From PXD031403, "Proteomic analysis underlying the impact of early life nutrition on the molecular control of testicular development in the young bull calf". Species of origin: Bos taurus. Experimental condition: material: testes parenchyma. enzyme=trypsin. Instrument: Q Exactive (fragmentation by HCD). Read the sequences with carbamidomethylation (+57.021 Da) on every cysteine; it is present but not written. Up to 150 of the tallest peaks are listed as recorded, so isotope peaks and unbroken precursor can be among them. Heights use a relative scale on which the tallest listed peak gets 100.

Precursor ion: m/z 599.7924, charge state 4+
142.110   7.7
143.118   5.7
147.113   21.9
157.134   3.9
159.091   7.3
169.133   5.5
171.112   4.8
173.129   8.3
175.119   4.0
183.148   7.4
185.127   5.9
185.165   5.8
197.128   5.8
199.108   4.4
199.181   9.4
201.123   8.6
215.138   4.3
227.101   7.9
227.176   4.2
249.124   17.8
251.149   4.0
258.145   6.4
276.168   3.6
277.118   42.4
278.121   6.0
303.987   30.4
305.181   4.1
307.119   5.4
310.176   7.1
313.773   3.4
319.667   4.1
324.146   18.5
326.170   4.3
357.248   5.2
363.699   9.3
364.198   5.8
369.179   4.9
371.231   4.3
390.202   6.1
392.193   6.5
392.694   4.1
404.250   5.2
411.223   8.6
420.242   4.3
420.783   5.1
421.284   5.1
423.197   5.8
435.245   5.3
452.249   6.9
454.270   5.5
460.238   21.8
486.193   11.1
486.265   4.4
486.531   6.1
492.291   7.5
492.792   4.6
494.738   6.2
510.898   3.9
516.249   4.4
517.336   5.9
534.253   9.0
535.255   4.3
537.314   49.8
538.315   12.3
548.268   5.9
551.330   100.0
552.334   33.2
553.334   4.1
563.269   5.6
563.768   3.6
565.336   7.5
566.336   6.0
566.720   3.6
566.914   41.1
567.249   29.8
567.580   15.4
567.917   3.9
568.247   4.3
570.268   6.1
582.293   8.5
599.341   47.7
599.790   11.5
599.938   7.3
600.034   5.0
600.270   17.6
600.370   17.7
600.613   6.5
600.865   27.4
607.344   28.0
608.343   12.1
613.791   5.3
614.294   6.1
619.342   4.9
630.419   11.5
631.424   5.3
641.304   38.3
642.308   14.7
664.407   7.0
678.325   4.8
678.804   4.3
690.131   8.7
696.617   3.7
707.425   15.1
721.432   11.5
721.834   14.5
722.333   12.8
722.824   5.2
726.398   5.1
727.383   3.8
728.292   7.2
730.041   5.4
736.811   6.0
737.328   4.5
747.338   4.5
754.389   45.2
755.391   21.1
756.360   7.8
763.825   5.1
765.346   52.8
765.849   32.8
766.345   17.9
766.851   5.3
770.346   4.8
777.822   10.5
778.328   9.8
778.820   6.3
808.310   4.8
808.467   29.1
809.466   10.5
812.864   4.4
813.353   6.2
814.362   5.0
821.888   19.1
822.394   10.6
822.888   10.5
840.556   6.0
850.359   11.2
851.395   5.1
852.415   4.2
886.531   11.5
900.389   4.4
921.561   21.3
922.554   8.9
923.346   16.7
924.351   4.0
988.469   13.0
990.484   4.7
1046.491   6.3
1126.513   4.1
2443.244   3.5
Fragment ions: 147.11 y1, 310.18 y2, 411.22 y3, 607.34 y5, 988.47 y8, 494.74 y8^2, 563.27 y9^2, 613.79 y10^2, 721.83 y12^2, 765.35 y13^2, 821.89 y14^2, 548.27 y14^3, 423.20 b4, 570.27 b5, 641.30 b6, 754.39 b7, 726.40 a7, 599.79 parent^4, 563.77 y9^2 M+1, 608.34 y5 M+1, 614.29 y10^2 M+1, 642.31 b6 M+1, 722.33 y12^2 M+1, 755.39 b7 M+1, 765.85 y13^2 M+1, 766.35 y13^2 M+2, 766.85 y13^2 M+3, 822.39 y14^2 M+1
Best candidate: GDHLFALLSSETHHEDPVTYK
Reliability: near certain
Mods: none
Monoisotopic mass: 2395.1444 Da
Explained intensity: 26%
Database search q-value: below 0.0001
Source protein: Putative helicase MOV-10 (MOV10, Q0V8H6)
Neutral mass: 2395.140 Da
Residues the ladder does not order: G1-L4, S10-E11, H14-D16, P17-V18
Apparently also in the isolation window: VPEWCLDDWHPSEK/3 at m/z 599.94, with 197.13 b2, 326.17 b3, 460.24 y4, 900.39 b7, 1126.51 y9